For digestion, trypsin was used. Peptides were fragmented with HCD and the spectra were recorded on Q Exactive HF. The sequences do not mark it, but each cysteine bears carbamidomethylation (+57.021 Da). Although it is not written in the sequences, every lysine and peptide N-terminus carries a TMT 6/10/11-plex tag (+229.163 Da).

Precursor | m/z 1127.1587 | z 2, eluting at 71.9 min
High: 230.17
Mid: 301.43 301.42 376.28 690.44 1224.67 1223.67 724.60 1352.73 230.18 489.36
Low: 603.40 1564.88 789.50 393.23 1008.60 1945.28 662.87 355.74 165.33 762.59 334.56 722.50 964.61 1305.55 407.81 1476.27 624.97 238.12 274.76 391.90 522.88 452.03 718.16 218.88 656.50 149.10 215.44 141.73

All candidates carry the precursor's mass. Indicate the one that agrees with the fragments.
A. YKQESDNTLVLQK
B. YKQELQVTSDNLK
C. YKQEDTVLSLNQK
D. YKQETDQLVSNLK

D, peptide YKQETDQLVSNLK. b and y ions matched to peaks: 2 for A, 4 for B, 3 for C and 7 for D.

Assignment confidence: very high
Peaks accounted for: [(230.17, "intact tag"), (376.28, "y1"), (393.23, "b1"), (489.36, "y2"), (603.40, "y3"), (690.44, "y4"), (722.50, "a2"), (789.50, "y5"), (1223.67, "b6"), (1224.67, "b6 M+1")]